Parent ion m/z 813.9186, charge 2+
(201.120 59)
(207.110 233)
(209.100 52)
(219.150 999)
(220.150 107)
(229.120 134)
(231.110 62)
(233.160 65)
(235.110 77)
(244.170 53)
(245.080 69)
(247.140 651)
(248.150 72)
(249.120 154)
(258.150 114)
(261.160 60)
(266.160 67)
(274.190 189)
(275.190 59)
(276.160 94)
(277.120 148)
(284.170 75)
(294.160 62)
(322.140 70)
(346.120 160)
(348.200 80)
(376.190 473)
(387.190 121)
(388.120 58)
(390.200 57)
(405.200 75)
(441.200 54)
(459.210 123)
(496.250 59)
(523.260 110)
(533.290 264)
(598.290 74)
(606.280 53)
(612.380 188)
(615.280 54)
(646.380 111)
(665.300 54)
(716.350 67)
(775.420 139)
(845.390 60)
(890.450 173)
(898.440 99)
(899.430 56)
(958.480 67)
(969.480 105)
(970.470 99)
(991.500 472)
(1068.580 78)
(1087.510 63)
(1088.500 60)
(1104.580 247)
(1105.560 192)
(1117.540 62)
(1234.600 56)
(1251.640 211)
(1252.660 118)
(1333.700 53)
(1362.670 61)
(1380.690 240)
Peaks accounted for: 219.150 is a2; 229.120 is int. VE; 247.140 is b2; 258.150 is y2-H2O; 261.160 is int. FL; 276.160 is y2; 277.120 is int. EF; 376.190 is b3; 387.190 is y3-H2O; 405.200 is y3; 459.210 is int. LTDE; 496.250 is y8(2+); 523.260 is b4; 533.290 is y4; 646.380 is y5; 775.420 is y6; 890.450 is y7; 991.500 is y8; 1104.580 is y9; 1234.600 is y10-NH3; 1251.640 is y10; 1362.670 is y11-H2O; 1380.690 is y11
Candidate: FVEFLTDEIKEEK (99%)
Modified residues: none
Calculated monoisotopic mass: 1625.8189 Da
Precursor mass error: +2.3 ppm
Share of listed intensity explained: 59%
Bonds covered: 10 of 12
Source protein: Complement component 1 Q subcomponent-binding protein, mitochondrial (C1qbp, O35796)
Location: 80-92
Species: Rattus norvegicus
Residues the ladder does not order: F1-V2, E12-K13

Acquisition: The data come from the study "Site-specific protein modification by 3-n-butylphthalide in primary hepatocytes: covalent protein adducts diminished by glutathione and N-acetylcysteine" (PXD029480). Source species: Rattus norvegicus. The study compares the hepatotoxicity of 3-n-butylphthalide and its major metabolites in primary human and rat hepatocytes, and maps covalent protein adducts formed by the reactive metabolite 3-OH-NBP. It also tests whether glutathione or N-acetylcysteine reduces these adducts. The single deposited run appears to be a control sample from rat hepatocytes. Proteins were proteolysed with trypsin. The data come from Q Exactive HF-X.